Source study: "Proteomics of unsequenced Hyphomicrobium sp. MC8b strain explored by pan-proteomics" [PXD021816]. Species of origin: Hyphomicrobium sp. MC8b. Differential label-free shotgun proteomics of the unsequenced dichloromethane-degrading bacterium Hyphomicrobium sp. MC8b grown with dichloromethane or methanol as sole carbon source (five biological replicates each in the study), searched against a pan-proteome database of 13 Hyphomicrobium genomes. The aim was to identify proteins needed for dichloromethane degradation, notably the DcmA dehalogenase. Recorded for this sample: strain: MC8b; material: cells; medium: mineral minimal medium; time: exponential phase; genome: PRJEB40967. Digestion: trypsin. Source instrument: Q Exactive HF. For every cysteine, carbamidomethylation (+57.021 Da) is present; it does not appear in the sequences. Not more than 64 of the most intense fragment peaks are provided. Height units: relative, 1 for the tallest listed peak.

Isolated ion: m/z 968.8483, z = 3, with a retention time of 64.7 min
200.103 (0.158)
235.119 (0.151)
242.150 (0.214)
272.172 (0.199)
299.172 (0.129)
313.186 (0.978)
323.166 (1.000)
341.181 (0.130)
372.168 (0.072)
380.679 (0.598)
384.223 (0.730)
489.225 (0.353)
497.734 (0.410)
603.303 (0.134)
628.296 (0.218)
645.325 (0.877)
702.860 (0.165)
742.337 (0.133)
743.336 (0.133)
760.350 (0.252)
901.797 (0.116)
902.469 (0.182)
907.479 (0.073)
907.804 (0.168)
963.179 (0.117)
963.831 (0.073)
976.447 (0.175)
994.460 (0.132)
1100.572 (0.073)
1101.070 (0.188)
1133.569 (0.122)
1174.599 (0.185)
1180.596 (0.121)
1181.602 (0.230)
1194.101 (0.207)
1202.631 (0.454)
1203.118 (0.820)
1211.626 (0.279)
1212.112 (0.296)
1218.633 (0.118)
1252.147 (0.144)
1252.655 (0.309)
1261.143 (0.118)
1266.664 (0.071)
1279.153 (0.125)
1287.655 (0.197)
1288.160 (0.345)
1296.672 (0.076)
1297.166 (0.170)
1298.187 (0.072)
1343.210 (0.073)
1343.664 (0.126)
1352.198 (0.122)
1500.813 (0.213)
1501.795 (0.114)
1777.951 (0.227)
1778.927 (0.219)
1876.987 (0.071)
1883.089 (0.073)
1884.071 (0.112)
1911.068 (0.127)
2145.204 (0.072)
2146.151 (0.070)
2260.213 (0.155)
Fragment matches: y2+ +PR at 272.172, y5+ +GCR at 645.325, y5++ at 323.166, y6+ +N[Deamidated] at 760.350, y6++ at 380.679, y8+ +PH at 994.460, y8++ at 497.734, y12++ at 702.860, y21++ at 1211.626, y22++ +V at 1261.143, y23++ +A at 1296.672, b3+ +ALQ at 313.186, b4+ +A at 384.223, b14+ at 1500.813, b18+ at 1911.068, b21+ +PHN[Deamidated] at 2260.213, y5-NH3+ at 628.296, y6-NH3++ at 372.168, y8-NH3++ at 489.225, y19-H2O++ at 1100.572, y19-NH3++ at 1101.070, y20-NH3++ at 1174.599, y21-NH3++ at 1203.118, y22-H2O++ at 1252.147, y23-NH3++ at 1288.160, y24-NH3++ at 1352.198, p-NH3+++ at 963.179, internal QA at 200.103, internal PH at 235.119, internal LQ at 242.150, internal QAV at 299.172, y22-H2O++ isotope at 1252.655, y23++ isotope at 1297.166
Hits:
- ALQAVGFQITSIRDVTPIPHN[Deamidated]GCRPR (0.90)
Modifications: deamidation on N21
Error: +1.5 ppm
Explained intensity: 69%
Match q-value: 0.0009
Precursor neutral mass: 2903.523 Da
Residues the ladder does not order: A1-Q3, G6-D14, V15-I18, P19-H20, G22-R24, P25-R26